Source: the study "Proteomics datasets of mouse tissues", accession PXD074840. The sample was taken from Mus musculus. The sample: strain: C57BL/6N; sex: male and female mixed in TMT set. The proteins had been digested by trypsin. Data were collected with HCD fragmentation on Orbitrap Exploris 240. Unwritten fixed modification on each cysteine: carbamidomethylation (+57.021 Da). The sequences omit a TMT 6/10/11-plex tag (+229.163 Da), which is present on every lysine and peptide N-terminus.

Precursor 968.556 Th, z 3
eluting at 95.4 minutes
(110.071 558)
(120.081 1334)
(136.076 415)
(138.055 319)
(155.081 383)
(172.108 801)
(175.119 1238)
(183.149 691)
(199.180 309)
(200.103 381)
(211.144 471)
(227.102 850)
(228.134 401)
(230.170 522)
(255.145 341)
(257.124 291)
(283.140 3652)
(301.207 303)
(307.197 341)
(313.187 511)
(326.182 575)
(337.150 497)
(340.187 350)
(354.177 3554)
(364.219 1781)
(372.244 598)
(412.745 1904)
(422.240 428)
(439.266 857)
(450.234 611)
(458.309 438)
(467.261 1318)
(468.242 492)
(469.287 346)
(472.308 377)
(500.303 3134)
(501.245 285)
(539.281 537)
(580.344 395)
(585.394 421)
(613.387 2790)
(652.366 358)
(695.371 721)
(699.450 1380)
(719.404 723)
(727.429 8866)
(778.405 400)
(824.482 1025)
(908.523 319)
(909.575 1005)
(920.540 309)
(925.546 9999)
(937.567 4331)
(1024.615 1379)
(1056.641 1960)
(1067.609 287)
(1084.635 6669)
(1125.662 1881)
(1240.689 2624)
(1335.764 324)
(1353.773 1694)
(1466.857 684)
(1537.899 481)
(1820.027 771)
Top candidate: AAQINPLFPGQALLDTVPEIQALVR
Probability correct: 0.99
Mods: only the fixed ones; Theoretical neutral mass: 2902.6483 Da; Intensity explained: 86%; Bond coverage: 18 of 24; Protein's organism: Mus musculus; Precursor neutral mass: 2902.646 Da
Matched peaks:
(110.071 558) [n/a]
(120.081 1334) [imm(F)]
(136.076 415) [n/a]
(138.055 319) [n/a]
(155.081 383) [PG internal]
(172.108 801) [AQ-28 internal]
(175.119 1238) [y1]
(183.149 691) [PL-28 internal]
(199.180 309) [n/a]
(200.103 381) [AQ internal]
(211.144 471) [PL internal]
(227.102 850) [PE internal]
(228.134 401) [IN internal]
(230.170 522) [tag ion]
(255.145 341) [n/a]
(257.124 291) [GQA internal]
(283.140 3652) [PGQ internal]
(301.207 303) [b1]
(307.197 341) [n/a]
(313.187 511) [AQI internal]
(326.182 575) [n/a]
(337.150 497) [n/a]
(340.187 350) [PEI internal]
(354.177 3554) [PGQA internal]
(364.219 1781) [n/a]
(372.244 598) [b2]
(412.745 1904) [n/a]
(422.240 428) [n/a]
(439.266 857) [n/a]
(450.234 611) [n/a]
(458.309 438) [y4]
(467.261 1318) [PGQAL internal]
(468.242 492) [PEIQ internal]
(469.287 346) [n/a]
(472.308 377) [a3]
(500.303 3134) [b3]
(501.245 285) [n/a]
(539.281 537) [PEIQA internal]
(580.344 395) [PGQALL internal]
(585.394 421) [a4]
(613.387 2790) [b4]
(652.366 358) [PEIQAL internal]
(695.371 721) [n/a]
(699.450 1380) [y6]
(719.404 723) [n/a]
(727.429 8866) [b5]
(778.405 400) [n/a]
(824.482 1025) [b6]
(908.523 319) [y8-17]
(909.575 1005) [a7]
(920.540 309) [b7-17]
(925.546 9999) [y8]
(937.567 4331) [b7]
(1024.615 1379) [y9]
(1056.641 1960) [a8]
(1067.609 287) [b8-17]
(1084.635 6669) [b8]
(1125.662 1881) [y10]
(1240.689 2624) [y11]
(1335.764 324) [y12-18]
(1353.773 1694) [y12]
(1466.857 684) [y13]
(1537.899 481) [y14]
(1820.027 771) [y17]